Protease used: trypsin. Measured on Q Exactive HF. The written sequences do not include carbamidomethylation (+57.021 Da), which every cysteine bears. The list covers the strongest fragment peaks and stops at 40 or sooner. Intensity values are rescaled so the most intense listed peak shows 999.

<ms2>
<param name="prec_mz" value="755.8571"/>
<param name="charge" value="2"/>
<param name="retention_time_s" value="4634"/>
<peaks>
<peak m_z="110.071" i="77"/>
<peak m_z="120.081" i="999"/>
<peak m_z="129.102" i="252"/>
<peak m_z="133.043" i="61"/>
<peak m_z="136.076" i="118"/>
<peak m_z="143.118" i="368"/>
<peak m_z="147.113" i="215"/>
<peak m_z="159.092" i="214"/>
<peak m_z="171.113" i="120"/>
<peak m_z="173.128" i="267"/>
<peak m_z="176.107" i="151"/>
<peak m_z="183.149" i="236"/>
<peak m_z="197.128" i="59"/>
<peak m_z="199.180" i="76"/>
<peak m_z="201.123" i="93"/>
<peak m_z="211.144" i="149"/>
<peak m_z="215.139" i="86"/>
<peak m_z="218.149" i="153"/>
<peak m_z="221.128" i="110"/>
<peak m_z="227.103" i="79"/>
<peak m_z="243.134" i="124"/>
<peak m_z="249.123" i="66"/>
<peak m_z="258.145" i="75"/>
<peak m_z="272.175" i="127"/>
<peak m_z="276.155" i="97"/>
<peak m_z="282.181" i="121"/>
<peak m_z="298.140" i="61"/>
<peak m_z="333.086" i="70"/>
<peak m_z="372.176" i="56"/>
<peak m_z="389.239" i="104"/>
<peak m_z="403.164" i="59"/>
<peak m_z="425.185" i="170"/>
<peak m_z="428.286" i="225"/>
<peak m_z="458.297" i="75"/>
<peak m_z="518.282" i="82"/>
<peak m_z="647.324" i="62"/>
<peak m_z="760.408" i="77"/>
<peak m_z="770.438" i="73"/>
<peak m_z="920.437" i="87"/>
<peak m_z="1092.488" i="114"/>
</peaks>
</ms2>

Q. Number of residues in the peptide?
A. 13 residues long.

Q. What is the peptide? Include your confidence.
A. GIFTGDCLEELEK - 99%

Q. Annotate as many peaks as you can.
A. 120.08 imm. F | 129.10 y1-H2O | 133.04 imm. C(cam) | 143.12 a2 | 147.11 y1 | 171.11 b2 | 215.14 LE-CO internal | 221.13 FT-CO internal | 243.13 LE internal | 249.12 FT internal | 258.15 y2-H2O | 276.16 y2 | 333.09 GDC internal | 372.18 LEE internal | 389.24 y3 | 403.16 CLE internal | 518.28 y4 | 647.32 y5 | 760.41 y6 | 920.44 y7 | 1092.49 y9